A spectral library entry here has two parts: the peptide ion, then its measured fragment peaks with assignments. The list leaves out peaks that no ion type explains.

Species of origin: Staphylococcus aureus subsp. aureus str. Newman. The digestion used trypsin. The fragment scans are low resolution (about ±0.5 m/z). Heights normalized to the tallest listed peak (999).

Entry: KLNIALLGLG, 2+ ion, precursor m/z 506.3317
1) 171.1,38 [y2-H2O]
2) 189.1,35 [y2]
3) 246.1,62 [y3]
4) 356.3,45 [b3]
5) 359.2,106 [y4]
6) 412.3,286 [b8 2+]
7) 468.9,999 [b9 2+]
8) 472.4,64 [y5]
9) 540.4,94 [b5]
10) 543.4,108 [y6]
11) 638.5,45 [y7-H2O]
12) 653.5,280 [b6]
13) 766.6,468 [b7]
14) 823.6,827 [b8]
15) 824.5,13 [b8 M+1]
Est. probability: 99%

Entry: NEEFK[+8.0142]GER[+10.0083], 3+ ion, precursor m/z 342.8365
1) 185.1,94 [y1]
2) 216.1,78 [a2]
3) 226.1,112 [b2-H2O]
4) 244.1,205 [b2]
5) 254.2,86 [y4 2+]
6) 327.6,999 [y5 2+]
7) 371.3,256 [y3]
8) 383.3,633 [y6-H2O 2+]
9) 392.3,847 [y6 2+]
10) 456.6,687 [y7 2+]
Est. probability: 99%